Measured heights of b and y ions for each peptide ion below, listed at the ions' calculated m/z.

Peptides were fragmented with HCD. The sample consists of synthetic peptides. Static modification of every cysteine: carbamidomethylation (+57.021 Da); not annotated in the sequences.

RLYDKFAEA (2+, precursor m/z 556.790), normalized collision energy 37
219.0975: 4 [y2]
270.1924: 6 [b2]
290.1347: 4 [y3]
412.2267: 18 [b6 2+]
433.2558: 12 [b3]
447.7452: 25 [b7 2+]
512.2665: 6 [b8 2+]
548.2827: 100 [b4]
565.2980: 40 [y5]
676.3777: 53 [b5]
823.4461: 17 [b6]
894.4832: 12 [b7]

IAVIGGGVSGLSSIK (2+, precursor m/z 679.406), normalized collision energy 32
147.1128: 2 [y1]
185.1284: 62 [b2]
284.1969: 56 [b3]
347.2289: 3 [y3]
397.2809: 3 [b4]
434.2609: 8 [y4]
454.3024: 1 [b5]
537.8113: 4 [y12 2+]
547.3450: 2 [y5]
568.3453: 1 [b7]
587.3455: 1 [y13 2+]
604.3665: 6 [y6]
691.3985: 18 [y7]
790.4669: 3 [y8]
847.4883: 8 [y9]
904.5098: 22 [y10]
961.5313: 100 [y11]
1074.6154: 40 [y12]
1173.6837: 7 [y13]
1244.7208: 3 [y14]

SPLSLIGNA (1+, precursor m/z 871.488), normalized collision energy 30
185.0921: 14 [b2]
204.0979: 6 [y2]
261.1194: 11 [y3]
298.1761: 61 [b3]
374.2034: 12 [y4]
385.2082: 75 [b4]
487.2875: 8 [y5]
498.2922: 100 [b5]
574.3195: 6 [y6]
611.3763: 50 [b6]
668.3978: 11 [b7]
782.4407: 6 [b8]
784.4564: 3 [y8]

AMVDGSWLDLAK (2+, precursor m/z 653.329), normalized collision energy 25
147.1128: 6 [y1]
203.0849: 74 [b2]
218.1499: 3 [y2]
302.1533: 11 [b3]
331.2340: 4 [y3]
417.1802: 7 [b4]
446.2609: 6 [y4]
552.2902: 25 [y10 2+]
559.3450: 12 [y5]
617.8105: 3 [y11 2+]
745.4243: 16 [y6]
832.4564: 12 [y7]
889.4778: 41 [y8]
1004.5048: 100 [y9]
1103.5731: 81 [y10]
1159.5452: 2 [b11]
1234.6136: 2 [y11]

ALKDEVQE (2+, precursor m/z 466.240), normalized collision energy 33
148.0604: 100 [y1]
185.1284: 20 [b2]
276.1190: 21 [y2]
313.2234: 7 [b3]
328.6843: 2 [b6 2+]
374.1796: 3 [y6 2+]
375.1874: 2 [y3]
428.2504: 33 [b4]
557.2930: 93 [b5]
656.3614: 76 [b6]
747.3519: 42 [y6]
784.4199: 10 [b7]
860.4360: 4 [y7]

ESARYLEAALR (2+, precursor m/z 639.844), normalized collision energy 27
175.1190: 54 [y1]
217.0819: 4 [b2]
288.2030: 5 [y2]
359.2401: 6 [y3]
430.2773: 57 [y4]
444.2201: 13 [b4]
460.7273: 6 [b8 2+]
496.2458: 5 [b9 2+]
531.8063: 4 [y9 2+]
559.3198: 19 [y5]
575.3224: 100 [y10 2+]
672.4039: 22 [y6]
720.3675: 6 [b6]
835.4672: 35 [y7]
849.4101: 40 [b7]
920.4472: 11 [b8]
991.4843: 28 [b9]
1104.5684: 46 [b10]

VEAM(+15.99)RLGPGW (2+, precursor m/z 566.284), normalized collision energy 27
205.0972: 14 [y1]
229.1183: 60 [b2]
262.1186: 4 [y2]
300.1554: 8 [b3]
359.1714: 28 [y3]
387.2024: 3 [b7 2+]
416.1928: 23 [y4]
435.7287: 1 [b8 2+]
447.1908: 2 [b4]
452.2289: 22 [y8 2+]
464.2395: 5 [b9 2+]
516.7502: 10 [y9 2+]
529.2769: 2 [y5]
603.2919: 8 [b5]
685.3780: 12 [y6]
716.3760: 20 [b6]
773.3975: 28 [b7]
832.4134: 14 [y7]
903.4506: 100 [y8]
927.4717: 14 [b9]
1032.4932: 21 [y9]

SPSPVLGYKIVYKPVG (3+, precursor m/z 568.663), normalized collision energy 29
175.1077: 2 [y2]
185.0921: 81 [b2]
272.1241: 21 [b3]
272.1605: 77 [y3]
388.2393: 3 [y7 2+]
400.2554: 12 [y4]
452.2867: 5 [y8 2+]
468.2453: 3 [b5]
521.8002: 2 [b10 2+]
562.3292: 11 [y10 2+]
563.3188: 26 [y5]
618.8712: 25 [y11 2+]
638.3508: 6 [b7]
662.3872: 20 [y6]
668.4054: 14 [y12 2+]
716.9318: 100 [y13 2+]
760.4478: 83 [y14 2+]
765.4399: 4 [b14 2+]
775.4713: 15 [y7]
801.4141: 7 [b8]
808.9742: 9 [y15 2+]
903.5662: 3 [y8]
929.5091: 4 [b9]
1123.6510: 6 [y10]
1236.7351: 4 [y11]

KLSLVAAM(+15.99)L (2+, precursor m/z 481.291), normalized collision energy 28
132.1019: 22 [y1]
242.1863: 4 [b2]
279.1373: 35 [y2]
306.7076: 8 [b6 2+]
329.2183: 3 [b3]
342.2262: 23 [b7 2+]
350.1744: 11 [y3]
415.7439: 9 [b8 2+]
421.2115: 10 [y4]
442.3024: 4 [b4]
520.2800: 4 [y5]
541.3708: 25 [b5]
612.4079: 39 [b6]
683.4450: 100 [b7]
830.4804: 29 [b8]

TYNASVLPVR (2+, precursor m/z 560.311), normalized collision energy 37
175.1190: 17 [y1]
265.1183: 25 [b2]
371.2401: 34 [y3]
379.1612: 11 [b3]
450.1983: 3 [b4]
484.3242: 31 [y4]
583.3926: 29 [y5]
670.4246: 67 [y6]
741.4617: 44 [y7]
855.5047: 100 [y8]
1018.5680: 2 [y9]

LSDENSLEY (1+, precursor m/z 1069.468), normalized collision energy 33
182.0812: 7 [y1]
201.1234: 100 [b2]
311.1237: 13 [y2]
316.1503: 100 [b3]
424.2078: 5 [y3]
445.1929: 89 [b4]
559.2358: 61 [b5]
646.2679: 90 [b6]
759.3519: 15 [b7]
888.3945: 3 [b8]

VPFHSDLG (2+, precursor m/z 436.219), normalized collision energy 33
189.1234: 35 [y2]
197.1284: 15 [b2]
342.1610: 28 [b6 2+]
344.1969: 3 [b3]
386.6848: 71 [y7 2+]
481.2558: 9 [b4]
528.2413: 58 [y5]
675.3097: 33 [y6]
683.3148: 84 [b6]
772.3624: 100 [y7]

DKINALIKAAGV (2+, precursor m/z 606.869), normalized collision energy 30
118.0863: 9 [y1]
175.1077: 32 [y2]
244.1292: 100 [b2]
246.1448: 13 [y3]
317.1819: 10 [y4]
328.1923: 10 [b6 2+]
357.2133: 80 [b3]
445.2769: 77 [y5]
471.2562: 11 [b4]
484.3004: 20 [b9 2+]
519.8190: 32 [b10 2+]
542.2933: 26 [b5]
548.3297: 9 [b11 2+]
549.3557: 30 [y11 2+]
558.3610: 51 [y6]
655.3774: 27 [b6]
671.4450: 41 [y7]
742.4822: 38 [y8]
768.4614: 40 [b7]
856.5251: 84 [y9]
896.5564: 7 [b8]
967.5935: 11 [b9]
969.6091: 46 [y10]
1038.6306: 8 [b10]

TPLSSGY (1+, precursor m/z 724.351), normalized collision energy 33
182.0812: 24 [y1]
199.1077: 95 [b2]
239.1026: 39 [y2]
312.1918: 100 [b3]
326.1347: 18 [y3]
399.2238: 72 [b4]
413.1667: 20 [y4]
486.2558: 10 [b5]
526.2507: 7 [y5]
543.2773: 11 [b6]
623.3035: 61 [y6]